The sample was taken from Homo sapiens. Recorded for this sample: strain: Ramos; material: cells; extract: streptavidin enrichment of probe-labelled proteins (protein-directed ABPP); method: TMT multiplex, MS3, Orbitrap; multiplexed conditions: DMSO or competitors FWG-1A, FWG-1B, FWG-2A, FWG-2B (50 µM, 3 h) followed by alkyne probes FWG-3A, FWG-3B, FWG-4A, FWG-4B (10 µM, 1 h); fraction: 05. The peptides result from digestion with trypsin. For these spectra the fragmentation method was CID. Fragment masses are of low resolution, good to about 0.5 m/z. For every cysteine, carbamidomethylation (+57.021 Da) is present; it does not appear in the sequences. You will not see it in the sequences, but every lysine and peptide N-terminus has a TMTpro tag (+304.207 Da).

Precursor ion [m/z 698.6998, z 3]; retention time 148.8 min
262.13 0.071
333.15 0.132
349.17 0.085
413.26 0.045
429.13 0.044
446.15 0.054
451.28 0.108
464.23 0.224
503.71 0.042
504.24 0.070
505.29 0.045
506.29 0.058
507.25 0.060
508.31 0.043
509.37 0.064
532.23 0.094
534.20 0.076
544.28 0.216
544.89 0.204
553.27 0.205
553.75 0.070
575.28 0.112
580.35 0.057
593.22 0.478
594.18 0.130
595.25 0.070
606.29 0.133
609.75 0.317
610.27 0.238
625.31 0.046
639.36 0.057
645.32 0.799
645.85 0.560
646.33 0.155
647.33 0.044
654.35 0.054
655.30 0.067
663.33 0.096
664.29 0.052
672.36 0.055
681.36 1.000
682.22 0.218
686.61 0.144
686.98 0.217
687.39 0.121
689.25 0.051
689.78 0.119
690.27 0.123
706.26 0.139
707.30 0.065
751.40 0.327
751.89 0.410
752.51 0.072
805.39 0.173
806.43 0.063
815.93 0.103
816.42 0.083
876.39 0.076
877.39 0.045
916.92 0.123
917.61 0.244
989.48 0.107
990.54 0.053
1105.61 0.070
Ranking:
1. EDQLDTVLAVLEDSSR - good
Chemical formula: C82[13C]7H149N21[15N]2O34 | Error: -1.8 ppm | Matched intensity: 41% | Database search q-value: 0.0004 | Organism: Homo sapiens | Observed mass: 2093.078 Da | Stretches of unproven order: E1-T6, S15-R16
Annotated peaks:
ion	m/z
b9²⁺	645.32
y5	593.22
b11²⁺	751.89
b8²⁺	609.75
y4	464.23
y10²⁺	544.89
y7	805.39
y6	706.26
y5 iso1	594.18
b14²⁺	916.92
y5-H2O	575.28
y9	989.48
b12²⁺	815.93
y3	349.17
y8	876.39
y2	262.13
b7	1105.61
y6 iso1	707.30
y7 iso1	806.43
y4-H2O	446.15
y9 iso1	990.54
y6-NH3	689.25
y8 iso1	877.39